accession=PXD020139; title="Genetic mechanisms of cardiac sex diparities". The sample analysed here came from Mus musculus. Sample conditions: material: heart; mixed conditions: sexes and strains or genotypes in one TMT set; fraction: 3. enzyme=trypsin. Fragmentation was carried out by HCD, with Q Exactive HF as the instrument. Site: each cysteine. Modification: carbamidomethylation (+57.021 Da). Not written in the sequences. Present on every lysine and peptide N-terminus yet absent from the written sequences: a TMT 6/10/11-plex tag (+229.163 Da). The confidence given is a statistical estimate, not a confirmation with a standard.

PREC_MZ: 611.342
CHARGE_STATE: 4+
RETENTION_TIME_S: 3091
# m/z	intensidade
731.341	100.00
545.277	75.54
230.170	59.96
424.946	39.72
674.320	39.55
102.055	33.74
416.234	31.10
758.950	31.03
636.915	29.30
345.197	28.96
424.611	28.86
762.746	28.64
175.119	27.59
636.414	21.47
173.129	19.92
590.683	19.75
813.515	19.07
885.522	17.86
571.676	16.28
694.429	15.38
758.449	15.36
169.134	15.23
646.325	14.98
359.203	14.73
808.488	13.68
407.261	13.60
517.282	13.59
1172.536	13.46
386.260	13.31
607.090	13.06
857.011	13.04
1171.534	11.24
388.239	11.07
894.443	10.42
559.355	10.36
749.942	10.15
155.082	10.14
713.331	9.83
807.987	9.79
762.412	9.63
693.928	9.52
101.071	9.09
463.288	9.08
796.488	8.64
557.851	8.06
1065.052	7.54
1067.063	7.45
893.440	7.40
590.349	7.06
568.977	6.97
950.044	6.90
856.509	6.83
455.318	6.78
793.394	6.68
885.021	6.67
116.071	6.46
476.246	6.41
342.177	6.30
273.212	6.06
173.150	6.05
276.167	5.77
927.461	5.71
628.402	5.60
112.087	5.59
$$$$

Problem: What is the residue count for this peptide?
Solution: The peptide is 16 residues long.

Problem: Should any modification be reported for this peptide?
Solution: No reportable modification.

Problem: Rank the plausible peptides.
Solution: DAEEGPVEDTKPKPSR
Confidence: 99%

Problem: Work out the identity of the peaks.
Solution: b5 = 731.341, b3 = 545.277, whole tag = 230.170, y7+++ M+1 = 424.946, b4 = 674.320, imm E = 102.055, b2 = 416.234, y7++ M+1 = 636.915, b1 = 345.197, y7+++ = 424.611, y1 = 175.119, y7++ = 636.414, y5 = 813.515, y8++ M+1 = 694.429, y9++ = 758.449, a4 = 646.325, y3 = 359.203, y10++ M+1 = 808.488, y5++ = 407.261, a3 = 517.282, b9 M+1 = 1172.536, parent-NH3++++ = 607.090, y11++ M+1 = 857.011, b9 = 1171.534, a2 = 388.239, y9-NH3++ = 749.942, int(GP) = 155.082, b5-H2O = 713.331, y10++ = 807.987, y8++ = 693.928, y5-NH3 = 796.488, y12+++ = 590.349, y11++ = 856.509, int(KP) = 455.318, y12++ = 885.021, y3-NH3 = 342.177, b7 = 927.461, imm R-NH3 = 112.087

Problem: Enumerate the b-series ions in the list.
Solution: b1, b2, b3, b4, b5, b7 and b9.

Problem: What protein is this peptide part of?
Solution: Troponin T, cardiac muscle (Tnnt2, P50752), residues 66 to 81.

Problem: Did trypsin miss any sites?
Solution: No.

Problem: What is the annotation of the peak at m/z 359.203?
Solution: The annotation at m/z 359.203 is y3, which stands for the last 3 residues (PSR), charge 1+.